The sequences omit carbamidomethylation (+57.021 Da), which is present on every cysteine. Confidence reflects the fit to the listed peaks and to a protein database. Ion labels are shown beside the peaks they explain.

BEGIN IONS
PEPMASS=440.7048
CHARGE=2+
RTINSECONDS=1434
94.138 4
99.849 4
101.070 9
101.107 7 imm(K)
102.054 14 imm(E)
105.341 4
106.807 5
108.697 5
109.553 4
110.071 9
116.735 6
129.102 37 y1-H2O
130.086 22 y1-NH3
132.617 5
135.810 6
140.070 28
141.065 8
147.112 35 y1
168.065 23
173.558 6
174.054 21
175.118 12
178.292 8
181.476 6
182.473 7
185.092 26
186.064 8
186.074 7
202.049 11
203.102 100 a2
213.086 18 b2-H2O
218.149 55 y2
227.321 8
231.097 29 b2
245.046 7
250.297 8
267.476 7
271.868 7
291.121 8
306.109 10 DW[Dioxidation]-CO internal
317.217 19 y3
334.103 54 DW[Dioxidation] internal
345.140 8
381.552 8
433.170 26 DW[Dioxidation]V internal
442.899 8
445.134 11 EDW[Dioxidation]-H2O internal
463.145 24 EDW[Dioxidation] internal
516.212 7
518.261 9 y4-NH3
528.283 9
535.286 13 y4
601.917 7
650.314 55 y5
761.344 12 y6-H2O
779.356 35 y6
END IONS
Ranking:
  TEDW[Dioxidation]VAK 0.90
PTMs: dioxidation on W4; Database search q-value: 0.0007; Observed mass: 879.395 Da; Residues the ladder does not order: none

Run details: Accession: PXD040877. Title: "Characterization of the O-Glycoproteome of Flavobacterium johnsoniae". The biological material was derived from Flavobacterium johnsoniae UW101. Sample details: strain: UW101; extract: SDS-PAGE gel bands, trypsin digest. Cleaved with trypsin. Instrument used: Orbitrap Fusion Lumos.